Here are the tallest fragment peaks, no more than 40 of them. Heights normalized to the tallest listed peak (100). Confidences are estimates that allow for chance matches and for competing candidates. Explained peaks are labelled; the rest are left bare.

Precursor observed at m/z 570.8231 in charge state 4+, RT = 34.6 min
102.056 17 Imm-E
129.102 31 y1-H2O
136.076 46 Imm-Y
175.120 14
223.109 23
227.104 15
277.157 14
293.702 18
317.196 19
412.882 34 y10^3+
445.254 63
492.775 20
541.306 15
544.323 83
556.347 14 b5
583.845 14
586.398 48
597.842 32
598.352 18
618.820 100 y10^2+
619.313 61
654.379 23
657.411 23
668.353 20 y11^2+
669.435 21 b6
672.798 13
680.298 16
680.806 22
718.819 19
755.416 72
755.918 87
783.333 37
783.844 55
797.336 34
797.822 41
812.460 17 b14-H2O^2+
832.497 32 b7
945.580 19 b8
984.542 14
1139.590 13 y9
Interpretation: KLINSLYIVPEELEQHNLK
Reliability: 0.90
Modified residues: none
Molecular formula: C104H170N26O31
Monoisotopic mass: 2279.2525 Da
Precursor error: +4.7 ppm
Explained intensity: 29%
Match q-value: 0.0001
Protein: 2-oxoglutarate ferredoxin oxidoreductase subunit alpha (SAMN02745219_02230, A0A1M6I7F4)
Location: 205-223
Measured neutral mass: 2279.263 Da
Residues whose order the peaks leave open: K1-S5, E11-K19
Apparently also in the isolation window: VNIVLHGHNPILSDIIVQAAR (4+, m/z 570.58): 175.12 is y1; 317.20 is y3; 445.25 is y4; 544.32 is y5; 657.41 is y6; 984.54 is b9

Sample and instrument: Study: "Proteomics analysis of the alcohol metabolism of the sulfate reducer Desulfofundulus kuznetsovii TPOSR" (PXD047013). The sample was taken from Desulfofundulus sp. TPOSR. Sample details: strain: TPOSR (DSM 110707); genome: GCF_011393055.1; material: cells; treatment: lactate (20 mM) as electron donor; time: mid-exponential phase. The peptides result from digestion with trypsin. Instrument: Orbitrap Exploris 480 (fragmentation by HCD).